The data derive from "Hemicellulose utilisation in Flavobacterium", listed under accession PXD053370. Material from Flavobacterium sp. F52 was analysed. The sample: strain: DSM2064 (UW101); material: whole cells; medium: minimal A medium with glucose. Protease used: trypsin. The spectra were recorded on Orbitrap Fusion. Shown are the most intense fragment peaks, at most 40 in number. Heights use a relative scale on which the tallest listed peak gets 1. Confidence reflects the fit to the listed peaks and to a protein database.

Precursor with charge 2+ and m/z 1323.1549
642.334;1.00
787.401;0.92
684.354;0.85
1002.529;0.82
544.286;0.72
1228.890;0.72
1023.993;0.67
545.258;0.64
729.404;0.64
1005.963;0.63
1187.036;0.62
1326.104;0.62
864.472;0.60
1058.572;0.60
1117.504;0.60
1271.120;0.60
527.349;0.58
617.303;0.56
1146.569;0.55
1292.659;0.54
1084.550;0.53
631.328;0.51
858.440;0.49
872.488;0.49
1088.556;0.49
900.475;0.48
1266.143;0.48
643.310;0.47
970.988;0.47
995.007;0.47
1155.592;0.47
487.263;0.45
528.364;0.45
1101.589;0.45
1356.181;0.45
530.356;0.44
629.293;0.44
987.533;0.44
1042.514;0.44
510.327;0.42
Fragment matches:
mz,ion
487.263,y4
544.286,y5
872.488,y8
987.533,y9
684.354,b6
1084.550,y10-H2O
1042.514,b19-H2O^2+
Match: DVENILQTLGMDLTDDSIKGTPNR [60%]
Precursor neutral mass: 2644.295 Da